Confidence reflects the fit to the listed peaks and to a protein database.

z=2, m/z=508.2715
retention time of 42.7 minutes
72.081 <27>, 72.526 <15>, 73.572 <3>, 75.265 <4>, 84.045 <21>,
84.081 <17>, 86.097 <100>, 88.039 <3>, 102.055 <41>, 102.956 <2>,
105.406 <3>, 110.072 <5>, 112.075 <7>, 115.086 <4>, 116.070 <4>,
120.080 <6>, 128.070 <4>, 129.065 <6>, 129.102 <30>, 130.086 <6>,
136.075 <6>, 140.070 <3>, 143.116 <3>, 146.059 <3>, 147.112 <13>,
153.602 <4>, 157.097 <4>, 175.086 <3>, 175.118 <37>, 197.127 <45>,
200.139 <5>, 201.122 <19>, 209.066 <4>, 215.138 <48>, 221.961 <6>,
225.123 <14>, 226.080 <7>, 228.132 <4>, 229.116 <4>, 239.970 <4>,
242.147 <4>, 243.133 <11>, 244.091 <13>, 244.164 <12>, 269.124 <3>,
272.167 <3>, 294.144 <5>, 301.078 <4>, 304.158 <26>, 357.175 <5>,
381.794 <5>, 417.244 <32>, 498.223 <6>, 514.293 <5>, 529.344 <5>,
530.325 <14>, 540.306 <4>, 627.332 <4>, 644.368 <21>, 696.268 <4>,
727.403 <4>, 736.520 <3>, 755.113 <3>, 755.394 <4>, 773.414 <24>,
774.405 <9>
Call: ELENIIER (confidence 95%)
Mods: none
Molecular formula: C43H74N12O16
Theoretical neutral mass: 1014.5346 Da
Matched intensity: 55%
Precursor neutral mass: 1014.528 Da
Order taken from the database: E1-L2
Ion assignments: 175.118 = y1, 304.158 = y2, 417.244 = y3, 530.325 = y4, 644.368 = y5, 773.414 = y6, 243.133 = b2, 755.394 = y6-18, 225.123 = b2-18, 102.055 = a1, 215.138 = a2, 200.139 = internal NI-28, 226.080 = internal EN-18, 228.132 = internal NI, 244.091 = internal EN, 357.175 = internal LEN, 84.045 = E-18 immonium, 86.097 = L/I immonium

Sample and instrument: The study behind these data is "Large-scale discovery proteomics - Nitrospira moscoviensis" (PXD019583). This sample is of Nitrospira moscoviensis origin. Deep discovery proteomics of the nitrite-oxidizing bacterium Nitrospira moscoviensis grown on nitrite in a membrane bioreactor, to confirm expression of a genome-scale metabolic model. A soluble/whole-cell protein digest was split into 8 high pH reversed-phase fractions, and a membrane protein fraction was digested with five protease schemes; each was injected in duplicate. Experimental condition: run type: fraction series; strain: M-1; genome: NZ_CP011801.1; material: cells; medium: NOB mineral salts medium with nitrite; setting: membrane bioreactor, steady state; extract: soluble protein fraction, high pH reversed-phase fractionated; fraction: high pH fraction 2. Protease used: trypsin. Acquisition was done on Q Exactive.